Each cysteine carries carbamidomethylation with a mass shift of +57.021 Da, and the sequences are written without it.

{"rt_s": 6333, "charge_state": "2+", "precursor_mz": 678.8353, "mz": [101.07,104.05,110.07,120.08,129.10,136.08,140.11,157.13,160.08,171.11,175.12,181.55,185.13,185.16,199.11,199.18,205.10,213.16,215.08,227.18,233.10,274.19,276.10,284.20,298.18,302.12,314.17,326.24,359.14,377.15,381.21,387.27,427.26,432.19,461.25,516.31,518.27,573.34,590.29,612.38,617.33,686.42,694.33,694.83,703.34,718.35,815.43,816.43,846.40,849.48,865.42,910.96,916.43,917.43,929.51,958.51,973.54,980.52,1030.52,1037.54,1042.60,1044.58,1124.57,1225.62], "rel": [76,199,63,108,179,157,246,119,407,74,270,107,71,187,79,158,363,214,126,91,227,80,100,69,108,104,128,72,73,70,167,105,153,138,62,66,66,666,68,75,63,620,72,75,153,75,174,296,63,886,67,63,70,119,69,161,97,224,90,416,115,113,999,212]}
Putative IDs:
#1 MTSGMYLGEIVR [firm]
PTMs: none; Formula: C58H97N15O18S2; Precursor mass error: -1.2 ppm; Matched intensity: 58%; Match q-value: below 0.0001; Order taken from the database: none
Fragment assignments:
- y1+ +R, 175.12
- y2+ +V, 274.19
- y3+ +I, 387.27
- y4+ +E, 516.31
- y5+ +G, 573.34
- y6+ +L, 686.42
- y7+ +Y, 849.48
- y8+ +M, 980.52
- y9+ +G, 1037.54
- y10+ +S, 1124.57
- y11+ +T, 1225.62
- b2+ +MT, 233.10
- b4+ +SG, 377.15
- b2-H2O+, 215.08
- b3-H2O+, 302.12
- b4-H2O+, 359.14
- a2+, 205.10
- int. LG, 171.11
- int. IV-CO, 185.16
- int. IV, 213.16
- int. SGM, 276.10
- imm. M, 104.05
- imm. Y, 136.08

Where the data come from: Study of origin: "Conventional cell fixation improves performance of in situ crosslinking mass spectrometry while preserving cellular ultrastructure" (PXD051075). Species listed for the study: Escherichia coli and Homo sapiens. Conditions of this sample: strain: A549; material: cells; treatment: 4% formaldehyde fixation; dose: 1 mM labeling reagent; time: 30 min labeling; medium: Ham's F-12K with 10% FBS. Proteins were digested with trypsin. The peptide ions were fragmented by HCD; the mass spectrometer was Orbitrap Eclipse.